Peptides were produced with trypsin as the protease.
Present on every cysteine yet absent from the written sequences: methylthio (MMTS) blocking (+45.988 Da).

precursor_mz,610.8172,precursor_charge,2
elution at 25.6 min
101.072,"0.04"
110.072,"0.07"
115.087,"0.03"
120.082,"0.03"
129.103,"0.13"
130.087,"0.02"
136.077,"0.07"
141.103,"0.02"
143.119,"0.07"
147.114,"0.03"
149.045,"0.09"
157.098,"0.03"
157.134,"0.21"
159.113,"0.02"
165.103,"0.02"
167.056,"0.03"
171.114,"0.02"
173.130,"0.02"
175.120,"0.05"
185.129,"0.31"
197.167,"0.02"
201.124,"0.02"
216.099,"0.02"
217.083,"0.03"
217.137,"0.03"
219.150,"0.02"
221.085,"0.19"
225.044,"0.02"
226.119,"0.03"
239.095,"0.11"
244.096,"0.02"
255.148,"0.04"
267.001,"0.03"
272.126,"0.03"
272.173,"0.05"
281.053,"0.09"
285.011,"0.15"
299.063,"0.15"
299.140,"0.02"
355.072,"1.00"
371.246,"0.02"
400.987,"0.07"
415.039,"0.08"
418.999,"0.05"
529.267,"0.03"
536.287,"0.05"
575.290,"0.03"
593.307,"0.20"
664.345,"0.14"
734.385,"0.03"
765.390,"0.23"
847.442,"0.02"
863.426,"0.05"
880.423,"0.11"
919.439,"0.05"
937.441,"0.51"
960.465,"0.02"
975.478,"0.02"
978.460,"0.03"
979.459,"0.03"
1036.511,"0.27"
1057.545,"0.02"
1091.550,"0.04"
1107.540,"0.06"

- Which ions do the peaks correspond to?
  129.103 internal VG-CO, 136.077 Y immonium, 143.119 internal AV-CO, 157.098 internal VG, 157.134 a_2, 171.114 internal AV, 175.120 y_1, 185.129 b_2, 217.083 internal DT, 255.148 y_2-NH3, 272.126 internal VGD, 272.173 y_2, 536.287 y_4, 575.290 y_5-H2O, 593.307 y_5, 664.345 y_6, 765.390 y_7, 880.423 y_8, 919.439 y_9-H2O, 937.441 y_9, 1036.511 y_10, 1107.540 y_11

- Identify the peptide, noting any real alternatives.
  LAVGDTAGTYPR (secure, 99%)

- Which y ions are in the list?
  y1, y2, y4, y5, y6, y7, y8, y9, y10 and y11.

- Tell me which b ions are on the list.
  b2.

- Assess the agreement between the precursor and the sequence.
  The theoretical value, m/z 610.8171, yields a relative error of +0.1 ppm.

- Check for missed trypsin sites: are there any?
  No, none.